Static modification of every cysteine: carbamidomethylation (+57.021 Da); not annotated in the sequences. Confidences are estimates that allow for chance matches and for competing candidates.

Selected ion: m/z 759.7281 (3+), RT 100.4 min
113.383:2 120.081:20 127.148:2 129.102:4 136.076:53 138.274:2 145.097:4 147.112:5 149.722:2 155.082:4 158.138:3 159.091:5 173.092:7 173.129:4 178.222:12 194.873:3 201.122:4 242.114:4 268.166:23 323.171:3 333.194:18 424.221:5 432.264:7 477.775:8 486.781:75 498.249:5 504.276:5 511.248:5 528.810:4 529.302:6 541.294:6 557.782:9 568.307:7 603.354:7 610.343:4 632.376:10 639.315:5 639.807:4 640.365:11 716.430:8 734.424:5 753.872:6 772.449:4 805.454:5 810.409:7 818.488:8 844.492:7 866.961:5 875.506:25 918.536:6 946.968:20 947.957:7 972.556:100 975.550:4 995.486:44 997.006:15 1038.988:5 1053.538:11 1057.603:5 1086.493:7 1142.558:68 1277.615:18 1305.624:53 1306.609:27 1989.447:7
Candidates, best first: {"ATLVCLISDFYPGSVTVVWK plus a sodium ion in place of a proton (+21.982 Da), site not determined": "probable"}
Precursor neutral mass: 2276.162 Da
Explained peaks: 147.112 is y1 +K, 333.194 is y2 +W, 432.264 is y3 +V, 632.376 is y5 +TV, 818.488 is y7 +SV, 875.506 is y8 +G, 972.556 is y9 +P, 486.781 is y9^2, 568.307 is y10^2 +Y, 753.872 is y13^2 +SD[+21.9819]F, 810.409 is y14^2 +I, 866.961 is y15^2 +L, 946.968 is y16^2 +C, 173.092 is b2 +AT, 995.486 is b9, 1142.558 is b10 +F, 1305.624 is b11 +Y, 129.102 is y1-H2O, 477.775 is y9-H2O^2, 155.082 is b2-H2O, 268.166 is b3-H2O, 145.097 is a2, 242.114 is internal-PGS, 120.081 is immonium F, 136.076 is immonium Y, 159.091 is immonium W

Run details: Proteolysis: trypsin. Fragmentation by HCD; spectra measured on Orbitrap Fusion Lumos.